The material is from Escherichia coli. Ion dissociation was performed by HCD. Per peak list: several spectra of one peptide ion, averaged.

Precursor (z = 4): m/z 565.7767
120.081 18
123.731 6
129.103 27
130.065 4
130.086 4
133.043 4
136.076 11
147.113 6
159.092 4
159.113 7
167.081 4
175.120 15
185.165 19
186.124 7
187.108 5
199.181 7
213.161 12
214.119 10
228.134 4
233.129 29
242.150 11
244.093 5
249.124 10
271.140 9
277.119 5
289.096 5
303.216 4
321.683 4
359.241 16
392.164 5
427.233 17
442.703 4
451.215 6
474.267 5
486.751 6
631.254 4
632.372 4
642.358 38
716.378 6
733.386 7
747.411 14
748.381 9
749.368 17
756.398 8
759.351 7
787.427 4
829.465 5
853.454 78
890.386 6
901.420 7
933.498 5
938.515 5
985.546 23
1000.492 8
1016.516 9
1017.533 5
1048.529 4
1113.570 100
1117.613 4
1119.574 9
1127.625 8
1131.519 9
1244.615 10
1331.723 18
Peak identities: imm(C(cam)) 133.043 | imm(Y) 136.076 | y(1) 175.120 | int(QV) 228.134 | b(2) 242.150 | int(NE) 244.093 | int(C[+57.0215]Q) 289.096 | y(6)++ 321.683 | y(3) 359.241 | y(8)++ 427.233 | b(7)-NH3++ 442.703 | b(7)++ 451.215 | y(4) 474.267 | y(6) 642.358 | y(7) 756.398 | y(8) 853.454 | b(7) 901.420 | b(8) 1000.492 | y(9) 1016.516 | y(9) 13C 1017.533 | y(10) 1113.570
Assignment: LQKNEC[+57.0215]QVM[+15.9949]PYPNPADIAR (0.99)
Elemental formula: C96H154N28O31S2; Bonds covered: 11 of 18; Protein: Dipeptide-binding protein (dppA, P23847); Residues: 257-275; Organism: Escherichia coli